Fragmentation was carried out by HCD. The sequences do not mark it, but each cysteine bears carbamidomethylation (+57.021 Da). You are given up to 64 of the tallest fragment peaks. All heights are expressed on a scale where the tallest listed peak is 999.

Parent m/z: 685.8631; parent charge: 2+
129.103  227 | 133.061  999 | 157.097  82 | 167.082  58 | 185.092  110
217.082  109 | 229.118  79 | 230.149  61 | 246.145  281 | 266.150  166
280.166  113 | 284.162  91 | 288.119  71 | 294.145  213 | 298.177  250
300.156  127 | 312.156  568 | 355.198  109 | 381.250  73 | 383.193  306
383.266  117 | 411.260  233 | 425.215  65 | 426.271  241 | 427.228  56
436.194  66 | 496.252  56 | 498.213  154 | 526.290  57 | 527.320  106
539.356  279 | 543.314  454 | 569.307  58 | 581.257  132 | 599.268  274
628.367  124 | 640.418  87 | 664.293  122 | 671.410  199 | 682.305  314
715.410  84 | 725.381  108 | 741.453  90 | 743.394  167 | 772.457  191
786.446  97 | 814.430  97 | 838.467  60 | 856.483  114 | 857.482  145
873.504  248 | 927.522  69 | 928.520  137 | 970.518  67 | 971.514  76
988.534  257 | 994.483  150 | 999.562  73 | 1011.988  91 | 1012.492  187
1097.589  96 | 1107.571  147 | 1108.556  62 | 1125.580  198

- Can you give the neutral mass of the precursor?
  (m/z − 1.00728) × 2 = 1369.712 Da.

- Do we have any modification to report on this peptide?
  Yes, this peptide carries cyclisation to pyroglutamate on the N-terminus.

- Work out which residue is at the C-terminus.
  N = asparagine.

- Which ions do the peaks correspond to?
    133.061 y1 +N
  246.145 y2 +I
  543.314 y5 +PSL
  671.410 y6 +K
  772.457 y7 +T
  873.504 y8 +T
  988.534 y9 +D
  312.156 b3 +(pyro)-QSL
  383.193 b4 +A
  599.268 b6 +DT
  1012.492 b10
  1125.580 b11 +L
  229.118 y2-NH3
  526.290 y5-NH3
  856.483 y8-NH3
  970.518 y9-H2O
  971.514 y9-NH3
  294.145 b3-H2O
  581.257 b6-H2O
  682.305 b7-H2O
  994.483 b10-H2O
  1107.571 b11-H2O
  1108.556 b11-NH3
  284.162 a3
  355.198 a4
  1097.589 a11
  157.097 internal PS-CO
  167.082 internal PS-H2O
  185.092 internal PS
  217.082 internal DT
  230.149 internal TK
  280.166 internal PSL-H2O
  288.119 internal ADT
  298.177 internal PSL
  300.156 internal LAD
  411.260 internal PSLI
  426.271 internal KPSL

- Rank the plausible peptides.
  (pyro)-QSLADTTKPSLIN (0.99)